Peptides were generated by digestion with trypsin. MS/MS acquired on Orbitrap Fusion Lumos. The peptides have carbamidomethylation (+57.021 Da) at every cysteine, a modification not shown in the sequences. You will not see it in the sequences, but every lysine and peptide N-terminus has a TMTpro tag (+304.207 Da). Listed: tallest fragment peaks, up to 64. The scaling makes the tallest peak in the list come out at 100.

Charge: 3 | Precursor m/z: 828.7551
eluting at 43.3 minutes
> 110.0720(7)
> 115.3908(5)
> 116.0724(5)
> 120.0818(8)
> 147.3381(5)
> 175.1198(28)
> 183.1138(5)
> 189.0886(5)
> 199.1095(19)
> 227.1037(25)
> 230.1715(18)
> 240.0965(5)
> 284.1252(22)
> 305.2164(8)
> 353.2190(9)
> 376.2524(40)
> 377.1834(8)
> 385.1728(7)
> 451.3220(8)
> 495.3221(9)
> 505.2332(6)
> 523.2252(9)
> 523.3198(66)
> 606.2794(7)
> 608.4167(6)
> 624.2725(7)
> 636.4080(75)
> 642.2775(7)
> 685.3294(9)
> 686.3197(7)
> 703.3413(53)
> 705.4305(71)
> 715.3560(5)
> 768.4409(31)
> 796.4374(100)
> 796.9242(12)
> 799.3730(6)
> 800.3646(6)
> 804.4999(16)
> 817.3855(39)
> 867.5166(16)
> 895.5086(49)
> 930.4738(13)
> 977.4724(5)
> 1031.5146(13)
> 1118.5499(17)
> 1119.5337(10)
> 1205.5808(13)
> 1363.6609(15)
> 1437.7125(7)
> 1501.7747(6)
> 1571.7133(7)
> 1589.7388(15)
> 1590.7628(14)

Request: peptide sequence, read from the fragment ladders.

Precursor m/z 828.7551, charge 3+, neutral mass 2483.243 Da.

The y-ion series, read from the C-terminus, with a start of 19.018 (water plus a proton):
y1 175.1198: +156.1020 = R
y3 377.1834: +202.0636 = maybe A + M, or D + S; order not shown
y4 505.2332: +128.0498 = Q
y5 606.2794: +101.0462 = T
y6 703.3413: +97.0619 = P
y7 817.3855: +114.0442 = N
y8 930.4738: +113.0883 = L/I
y9 1031.5146: +101.0408 = T
y10 1118.5499: +87.0353 = S
y11 1205.5808: +87.0309 = S
y13 1363.6609: +158.0801 = maybe A + S, or G + T; order not shown
y15 1589.7388: +226.0779 = maybe E + P; order not shown
From the end of the y ladder to the whole peptide (MH+): 894.51 = an unresolved gap

b ions, from the N-terminus, starting at a proton (1.007):
b1 376.2524: +375.2451 = A with the terminal +304.21
b2 523.3198: +147.0674 = F
b3 636.4080: +113.0882 = L/I
b4 796.4374: +160.0294 = C(+57.02)
b5 895.5086: +99.0712 = V

Combined: AFLCV[226.0779][158.0801]SSTLNPTQ[202.0636]R. These steps give only the mass of each gap. L stands for leucine or isoleucine, which have the same mass.

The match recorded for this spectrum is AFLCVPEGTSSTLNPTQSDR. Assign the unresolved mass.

Gap 226.0779 -> PE (226.095)
Gap 158.0801 -> GT (158.069)
Gap 202.0636 -> SD (202.059)
Calculated mass 2483.229 Da; observed 2483.243 Da.

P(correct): 0.99
Annotation:
  796.44 b(4)
  636.41 b(3)
  523.32 b(2)
  703.34 y(6)
  895.51 b(5)
  376.25 b(1)
  817.39 y(7)
  768.44 a(4)
  175.12 y(1)
  227.10 int(PE)
  284.13 int(PEG)
  199.11 int(PT)
  1118.55 y(10)
  867.52 a(5)
  1363.66 y(13)
  1589.74 y(15)
  1205.58 y(11)
  930.47 y(8)
  1031.51 y(9)
  685.33 y(6)-H2O
  495.32 a(2)
  377.18 y(3)
  120.08 immonium F
  305.22 intact tag
  606.28 y(5)
  385.17 int(PEGT)
  686.32 y(6)-NH3
  505.23 y(4)
  799.37 y(7)-H2O
  608.42 a(3)
  800.36 y(7)-NH3
  189.09 int(TS)